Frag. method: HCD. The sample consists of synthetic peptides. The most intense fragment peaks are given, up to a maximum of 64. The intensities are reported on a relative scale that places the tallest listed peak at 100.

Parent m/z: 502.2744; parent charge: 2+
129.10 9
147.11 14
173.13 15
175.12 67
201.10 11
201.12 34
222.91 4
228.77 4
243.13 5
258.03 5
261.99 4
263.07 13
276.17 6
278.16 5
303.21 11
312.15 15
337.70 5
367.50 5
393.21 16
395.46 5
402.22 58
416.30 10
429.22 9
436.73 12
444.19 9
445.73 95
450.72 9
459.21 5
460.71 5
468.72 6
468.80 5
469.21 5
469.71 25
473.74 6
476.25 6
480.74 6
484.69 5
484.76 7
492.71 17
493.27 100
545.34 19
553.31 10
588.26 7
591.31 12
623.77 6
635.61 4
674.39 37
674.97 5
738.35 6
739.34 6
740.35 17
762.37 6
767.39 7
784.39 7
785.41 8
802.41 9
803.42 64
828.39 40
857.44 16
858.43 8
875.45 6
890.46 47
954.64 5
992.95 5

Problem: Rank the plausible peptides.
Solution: LSEEEIRK
Certainty: 99%
Could also be: none found

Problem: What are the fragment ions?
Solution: p-H2O++ (493.27), y7++ (445.73), y6 (803.42), y6++ (402.22), y7 (890.46), y5 (674.39), b2 (201.12), y4 (545.34), b7 (857.44), y6-H2O++ (393.21), b3-H2O (312.15), a2 (173.13), y1 (147.11), y7-H2O++ (436.73), y2 (303.21), y3 (416.30), y1-H2O (129.10), b7++ (429.22), y6-H2O (785.41), b5 (588.26), b4 (459.21), y5++ (337.70), int EI (243.13)

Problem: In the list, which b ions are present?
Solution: b2, b4, b5 and b7.

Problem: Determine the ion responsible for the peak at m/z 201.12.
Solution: The signal at m/z 201.12 corresponds to b2, namely the first 2 residues (LS), charge 1+.

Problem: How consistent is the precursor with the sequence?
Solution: Error -0.3 ppm vs. calculated m/z 502.2746.

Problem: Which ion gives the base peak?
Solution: The annotation at m/z 493.27 is p-H2O++, which stands for the whole peptide after loss of water.